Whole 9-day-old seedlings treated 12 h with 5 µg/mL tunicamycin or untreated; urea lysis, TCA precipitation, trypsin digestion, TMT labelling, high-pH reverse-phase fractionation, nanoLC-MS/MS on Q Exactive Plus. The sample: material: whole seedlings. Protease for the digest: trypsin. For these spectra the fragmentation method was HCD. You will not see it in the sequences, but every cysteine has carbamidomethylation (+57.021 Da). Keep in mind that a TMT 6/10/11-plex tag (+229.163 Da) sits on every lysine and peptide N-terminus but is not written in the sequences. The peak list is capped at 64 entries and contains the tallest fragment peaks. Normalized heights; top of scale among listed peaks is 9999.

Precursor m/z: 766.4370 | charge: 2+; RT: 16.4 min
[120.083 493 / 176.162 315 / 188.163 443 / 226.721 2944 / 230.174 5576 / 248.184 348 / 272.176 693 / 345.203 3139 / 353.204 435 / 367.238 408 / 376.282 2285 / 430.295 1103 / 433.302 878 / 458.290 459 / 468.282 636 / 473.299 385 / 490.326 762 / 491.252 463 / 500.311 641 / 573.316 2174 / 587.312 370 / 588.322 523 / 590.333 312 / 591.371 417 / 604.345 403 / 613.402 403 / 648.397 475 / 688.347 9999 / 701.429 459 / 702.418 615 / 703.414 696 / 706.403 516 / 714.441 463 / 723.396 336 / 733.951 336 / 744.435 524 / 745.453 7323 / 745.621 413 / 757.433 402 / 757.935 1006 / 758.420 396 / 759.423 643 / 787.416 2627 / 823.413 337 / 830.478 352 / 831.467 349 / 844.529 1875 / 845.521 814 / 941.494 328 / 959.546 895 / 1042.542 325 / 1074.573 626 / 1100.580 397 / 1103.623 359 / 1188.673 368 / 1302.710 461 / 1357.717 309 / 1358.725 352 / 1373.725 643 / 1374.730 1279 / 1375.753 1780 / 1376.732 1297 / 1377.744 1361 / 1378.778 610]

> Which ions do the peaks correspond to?
y1: 376.282
y2: 490.326
y3: 591.371
y4: 648.397
y5: 745.453
y6: 844.529
y7: 959.546
y8: 1074.573
b1: 345.203
b2: 458.290
b3: 573.316
b4: 688.347
b5: 787.416
b7: 941.494
b8: 1042.542
y2-NH3: 473.299
a2: 430.295
a5: 759.423
precursor-H2O 2+: 757.433
intact tag: 230.174
y6 M+1: 845.521

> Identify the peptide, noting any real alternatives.
DIDDVPGTNK
Probability: 0.99